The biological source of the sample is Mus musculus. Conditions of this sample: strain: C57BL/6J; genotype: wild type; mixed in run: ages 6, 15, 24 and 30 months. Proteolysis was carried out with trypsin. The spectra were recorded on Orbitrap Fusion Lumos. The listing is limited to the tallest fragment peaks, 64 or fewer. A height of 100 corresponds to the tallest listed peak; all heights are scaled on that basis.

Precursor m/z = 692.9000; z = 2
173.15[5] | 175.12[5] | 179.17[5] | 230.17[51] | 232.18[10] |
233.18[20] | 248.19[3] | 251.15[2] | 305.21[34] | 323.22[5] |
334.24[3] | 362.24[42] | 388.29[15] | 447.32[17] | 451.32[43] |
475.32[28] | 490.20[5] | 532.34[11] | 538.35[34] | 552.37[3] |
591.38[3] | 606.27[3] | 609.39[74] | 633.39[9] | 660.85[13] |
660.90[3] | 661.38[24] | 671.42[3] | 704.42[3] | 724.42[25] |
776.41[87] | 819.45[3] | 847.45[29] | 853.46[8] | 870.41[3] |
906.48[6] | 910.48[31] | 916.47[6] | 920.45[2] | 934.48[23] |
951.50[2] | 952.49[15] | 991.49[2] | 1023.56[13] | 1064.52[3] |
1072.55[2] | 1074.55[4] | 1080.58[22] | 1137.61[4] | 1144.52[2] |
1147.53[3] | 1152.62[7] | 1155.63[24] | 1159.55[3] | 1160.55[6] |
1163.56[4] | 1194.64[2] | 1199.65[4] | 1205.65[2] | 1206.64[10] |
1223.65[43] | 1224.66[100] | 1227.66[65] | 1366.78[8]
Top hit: [+304.2071]-GLGEDASK[+304.2071]
How sure: very high
Competing matches: none found
Modified residues: a TMTpro tag on the N-terminus and a TMTpro tag on K8
Formula: C47[13C]14H103N11[15N]4O20
Calculated mass: 1383.7855 Da
Precursor mass error: -0.0 ppm
Matched intensity: 53%
Bonds covered: 7 of 7
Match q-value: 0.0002
From protein: Protein Shroom3 (Shroom3, Q9QXN0)
Order not shown by the fragments: none
Peak identities:
mz,ion
451.32,y1
538.35,y2
609.39,y3
724.42,y4
853.46,y5
910.48,y6
1023.56,y7
362.24,b1
475.32,b2
532.34,b3
661.38,b4
776.41,b5
847.45,b6
934.48,b7
591.38,y3-H2O
916.47,b7-H2O
334.24,a1
447.32,a2
633.39,a4
819.45,a6
906.48,a7
305.21,tag ion